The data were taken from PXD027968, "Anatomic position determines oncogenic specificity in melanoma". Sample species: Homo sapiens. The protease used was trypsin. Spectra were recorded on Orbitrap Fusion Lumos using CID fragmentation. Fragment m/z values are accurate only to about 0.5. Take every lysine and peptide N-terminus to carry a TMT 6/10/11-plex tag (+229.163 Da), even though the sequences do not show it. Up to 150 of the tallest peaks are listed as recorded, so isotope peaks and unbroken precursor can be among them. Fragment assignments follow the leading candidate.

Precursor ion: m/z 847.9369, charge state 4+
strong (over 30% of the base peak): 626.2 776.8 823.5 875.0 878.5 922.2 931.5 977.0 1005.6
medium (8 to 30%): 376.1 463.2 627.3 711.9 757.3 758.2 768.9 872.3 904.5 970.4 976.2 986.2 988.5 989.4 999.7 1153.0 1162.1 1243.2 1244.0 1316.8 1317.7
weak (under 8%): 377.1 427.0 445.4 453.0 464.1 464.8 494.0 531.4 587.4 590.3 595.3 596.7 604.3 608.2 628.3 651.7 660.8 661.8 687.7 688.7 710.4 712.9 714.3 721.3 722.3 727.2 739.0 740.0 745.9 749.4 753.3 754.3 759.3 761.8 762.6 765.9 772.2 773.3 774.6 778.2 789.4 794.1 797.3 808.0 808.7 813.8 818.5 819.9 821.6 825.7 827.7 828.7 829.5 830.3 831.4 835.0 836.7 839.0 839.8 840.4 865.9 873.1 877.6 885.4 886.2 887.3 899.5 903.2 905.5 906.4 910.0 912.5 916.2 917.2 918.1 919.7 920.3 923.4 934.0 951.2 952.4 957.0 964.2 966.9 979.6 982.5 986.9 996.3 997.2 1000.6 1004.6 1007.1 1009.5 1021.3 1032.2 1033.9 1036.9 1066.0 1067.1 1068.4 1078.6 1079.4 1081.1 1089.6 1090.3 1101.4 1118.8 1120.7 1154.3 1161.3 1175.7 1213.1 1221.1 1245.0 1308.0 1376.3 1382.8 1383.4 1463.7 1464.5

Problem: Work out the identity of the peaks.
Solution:
376.1: y1 +K
463.2: y2 +S
626.2: y3 +Y
757.3: y4 +M
904.5: y5 +F
977.0: y21(3+)
711.9: b8(2+)
776.8: b9(2+) +E
875.0: b11(2+) +PV
931.5: b12(2+) +L
988.5: b13(2+) +D
1243.2: b18(2+)
1316.8: b19(2+) +F
608.2: y3-H2O
1153.0: b17-NH3(2+) or b17-H2O(2+)
377.1: y1 iso1
464.1: y2 iso1
627.3: y3 iso1
758.2: y4 iso1
905.5: y5 iso1

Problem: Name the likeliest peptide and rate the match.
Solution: TELNYKNTEPVLDSDGSYFMYSK
Match probability: 99%

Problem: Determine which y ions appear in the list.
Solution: y1, y2, y3, y4, y5 and y21.

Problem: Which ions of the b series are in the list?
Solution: b8, b9, b11, b12, b13, b18 and b19.

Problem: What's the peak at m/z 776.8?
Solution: The peak at m/z 776.8 is assigned to b9(2+), which represents the first 9 residues (TELNYKNTE), charge 2+.

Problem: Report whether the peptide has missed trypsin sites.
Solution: The number of missed sites is 1: after K6.